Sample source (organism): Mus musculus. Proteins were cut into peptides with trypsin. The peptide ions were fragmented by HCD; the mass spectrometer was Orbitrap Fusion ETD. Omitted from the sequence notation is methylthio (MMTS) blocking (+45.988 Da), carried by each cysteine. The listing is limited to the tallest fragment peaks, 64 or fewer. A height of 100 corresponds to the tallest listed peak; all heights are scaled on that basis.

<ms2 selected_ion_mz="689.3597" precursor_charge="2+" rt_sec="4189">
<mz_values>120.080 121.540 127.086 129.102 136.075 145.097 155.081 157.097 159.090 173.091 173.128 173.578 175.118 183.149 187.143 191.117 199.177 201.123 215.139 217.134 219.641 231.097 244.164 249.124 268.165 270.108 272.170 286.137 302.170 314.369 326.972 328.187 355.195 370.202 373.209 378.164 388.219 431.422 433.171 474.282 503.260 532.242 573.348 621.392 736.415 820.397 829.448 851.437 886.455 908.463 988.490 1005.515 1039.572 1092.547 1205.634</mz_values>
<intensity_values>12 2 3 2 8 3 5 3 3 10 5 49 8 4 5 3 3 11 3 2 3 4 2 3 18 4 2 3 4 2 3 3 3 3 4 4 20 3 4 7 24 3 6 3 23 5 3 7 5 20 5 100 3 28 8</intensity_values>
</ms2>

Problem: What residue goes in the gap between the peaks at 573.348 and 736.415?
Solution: The observed gap, 163.067, agrees with the residue mass of tyrosine (Y), 163.063.

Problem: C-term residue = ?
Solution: Arginine, symbol R.

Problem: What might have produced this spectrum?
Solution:
* ATLSPGDYVLWR - 0.99

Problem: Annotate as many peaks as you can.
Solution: 136.075: imm(Y), 145.097: a2, 155.081: b2-H2O, 159.090: imm(W), 173.091: b2, 173.128: internal LS-CO, 175.118: y1, 187.143: internal TL-CO, 201.123: internal LS, 215.139: internal TL, 268.165: b3-H2O, 270.108: internal PGD, 302.170: internal TLS, 355.195: b4-H2O, 373.209: b4, 378.164: internal DYV, 433.171: internal PGDY, 474.282: y3, 503.260: y8 2+, 532.242: internal PGDYV, 573.348: y4, 736.415: y5, 851.437: y6, 908.463: y7, 988.490: y8-NH3, 1005.515: y8, 1092.547: y9, 1205.634: y10

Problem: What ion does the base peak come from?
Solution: m/z 1005.515 is assigned as y8, that is, the last 8 residues (PGDYVLWR), charge 1+.